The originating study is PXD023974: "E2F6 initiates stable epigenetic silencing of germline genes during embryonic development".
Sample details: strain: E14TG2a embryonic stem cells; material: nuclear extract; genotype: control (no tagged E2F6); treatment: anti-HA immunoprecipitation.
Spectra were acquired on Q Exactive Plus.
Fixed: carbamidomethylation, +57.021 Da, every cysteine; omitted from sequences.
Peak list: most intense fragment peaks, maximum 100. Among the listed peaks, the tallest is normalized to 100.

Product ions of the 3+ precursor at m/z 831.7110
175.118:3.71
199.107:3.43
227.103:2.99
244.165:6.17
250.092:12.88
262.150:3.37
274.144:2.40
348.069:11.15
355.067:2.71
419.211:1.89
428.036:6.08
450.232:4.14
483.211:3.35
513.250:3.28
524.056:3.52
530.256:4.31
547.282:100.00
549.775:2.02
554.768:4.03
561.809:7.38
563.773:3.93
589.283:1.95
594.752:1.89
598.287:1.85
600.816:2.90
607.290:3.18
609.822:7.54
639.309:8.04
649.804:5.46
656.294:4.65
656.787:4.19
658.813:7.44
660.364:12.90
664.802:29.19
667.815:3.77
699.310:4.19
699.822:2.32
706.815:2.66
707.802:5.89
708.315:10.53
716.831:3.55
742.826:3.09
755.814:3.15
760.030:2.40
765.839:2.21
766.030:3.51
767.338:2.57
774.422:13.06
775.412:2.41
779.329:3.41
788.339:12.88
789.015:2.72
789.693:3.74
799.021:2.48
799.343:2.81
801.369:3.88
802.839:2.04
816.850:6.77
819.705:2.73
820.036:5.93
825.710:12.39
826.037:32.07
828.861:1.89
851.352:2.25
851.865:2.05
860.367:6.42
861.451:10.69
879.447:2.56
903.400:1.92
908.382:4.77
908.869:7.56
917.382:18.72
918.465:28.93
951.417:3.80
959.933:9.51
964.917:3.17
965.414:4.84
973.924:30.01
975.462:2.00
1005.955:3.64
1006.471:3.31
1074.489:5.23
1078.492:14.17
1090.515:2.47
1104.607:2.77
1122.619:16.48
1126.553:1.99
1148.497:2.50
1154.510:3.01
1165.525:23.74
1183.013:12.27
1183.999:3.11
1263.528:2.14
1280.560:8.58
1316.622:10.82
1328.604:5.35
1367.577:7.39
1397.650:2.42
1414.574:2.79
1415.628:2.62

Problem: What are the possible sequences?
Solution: KGCHRPTTSTSDSCGSNIPSTSR (prob. 99%)

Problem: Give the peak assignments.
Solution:
m/z 175.118: y1
m/z 262.150: y2
m/z 450.232: y4
m/z 547.282: y5
m/z 274.144: y5^2
m/z 660.364: y6
m/z 774.422: y7
m/z 861.451: y8
m/z 918.465: y9
m/z 1078.492: y10
m/z 1165.525: y11
m/z 1280.560: y12
m/z 1367.577: y13
m/z 828.861: y16^2
m/z 1005.955: y19^2
m/z 1074.489: y20^2
m/z 1154.510: y21^2
m/z 1183.013: y22^2
m/z 789.015: y22^3
m/z 483.211: b4
m/z 639.309: b5
m/z 419.211: b7^2
m/z 513.250: b9^2
m/z 1126.553: b10
m/z 563.773: b10^2
m/z 607.290: b11^2
m/z 1328.604: b12
m/z 664.802: b12^2
m/z 1415.628: b13
m/z 708.315: b13^2
m/z 788.339: b14^2
m/z 816.850: b15^2
m/z 860.367: b16^2
m/z 917.382: b17^2
m/z 973.924: b18^2
m/z 530.256: y5-NH3
m/z 1148.497: y11-NH3
m/z 1263.528: y12-NH3
m/z 554.768: b10-H2O^2
m/z 598.287: b11-H2O^2
m/z 656.294: b12-NH3^2
m/z 699.310: b13-H2O^2
m/z 779.329: b14-H2O^2
m/z 851.352: b16-H2O^2
m/z 851.865: b16-NH3^2
m/z 908.382: b17-H2O^2
m/z 908.869: b17-NH3^2
m/z 964.917: b18-H2O^2
m/z 965.414: b18-NH3^2
m/z 825.710: parent-H2O^3
m/z 826.037: parent-NH3^3
m/z 199.107: int PT
m/z 656.787: b12-NH3^2 13C
m/z 699.822: b13-H2O^2 13C
m/z 775.412: y7 13C
m/z 1006.471: y19^2 13C